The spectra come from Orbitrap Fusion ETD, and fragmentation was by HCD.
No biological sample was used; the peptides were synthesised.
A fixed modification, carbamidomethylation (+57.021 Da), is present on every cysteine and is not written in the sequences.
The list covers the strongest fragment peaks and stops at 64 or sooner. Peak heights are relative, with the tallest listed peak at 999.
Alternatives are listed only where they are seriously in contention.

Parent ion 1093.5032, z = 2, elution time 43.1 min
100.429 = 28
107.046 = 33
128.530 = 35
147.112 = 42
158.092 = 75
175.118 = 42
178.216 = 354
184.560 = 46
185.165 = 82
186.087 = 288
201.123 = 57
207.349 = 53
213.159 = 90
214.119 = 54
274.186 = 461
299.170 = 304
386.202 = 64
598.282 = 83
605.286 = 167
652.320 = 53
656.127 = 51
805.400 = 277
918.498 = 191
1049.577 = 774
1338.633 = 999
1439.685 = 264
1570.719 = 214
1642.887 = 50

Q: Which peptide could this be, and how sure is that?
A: NALSTEMTPCYISLSEDVR (confidence 90%)

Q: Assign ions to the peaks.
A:
m/z 175.118: y1
m/z 274.186: y2
m/z 605.286: y5
m/z 805.400: y7
m/z 918.498: y8
m/z 1338.633: y11
m/z 1439.685: y12
m/z 1570.719: y13
m/z 186.087: b2
m/z 299.170: b3
m/z 386.202: b4
m/z 598.282: b6-H2O
m/z 158.092: a2
m/z 201.123: int. LS

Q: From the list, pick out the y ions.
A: y1, y2, y5, y7, y8, y11, y12 and y13.

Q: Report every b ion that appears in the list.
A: b2, b3 and b4.

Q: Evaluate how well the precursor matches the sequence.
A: Calculated m/z 1093.5088 implies an error of -5.2 ppm.